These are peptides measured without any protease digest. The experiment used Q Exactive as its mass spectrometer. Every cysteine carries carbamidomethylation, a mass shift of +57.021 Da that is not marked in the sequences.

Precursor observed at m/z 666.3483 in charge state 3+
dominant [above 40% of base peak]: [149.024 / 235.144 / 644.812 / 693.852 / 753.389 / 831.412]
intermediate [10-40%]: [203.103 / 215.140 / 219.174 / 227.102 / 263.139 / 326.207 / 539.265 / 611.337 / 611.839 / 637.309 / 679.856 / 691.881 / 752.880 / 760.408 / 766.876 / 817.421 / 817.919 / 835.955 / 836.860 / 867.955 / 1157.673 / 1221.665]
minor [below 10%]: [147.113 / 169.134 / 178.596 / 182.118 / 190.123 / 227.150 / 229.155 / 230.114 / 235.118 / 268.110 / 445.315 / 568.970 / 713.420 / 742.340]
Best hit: YVTQFHPPHIEIQM[Oxidation]LK
How sure: probable, 90%
Formula: C93H141N23O24S
Calculated monoisotopic mass: 1996.0241 Da
Mass error: -0.5 ppm
Backbone bonds with an ion: 4 of 15
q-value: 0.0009
Protein match: Beta-2-microglobulin (B2m, P01887)
Species: Mus musculus
Neutral mass: 1996.023 Da
Residues the ladder does not order: Y1-V2, Q4-H6, P7-L15
Fragment annotation: 147.113 y1, 235.144 a2, 263.139 b2, 611.337 y10^2, 713.420 y6-CH4SO, 817.421 y13^2, 835.955 y14-CH4SO^2, 867.955 y14^2, 1157.673 y10-CH4SO, 1221.665 y10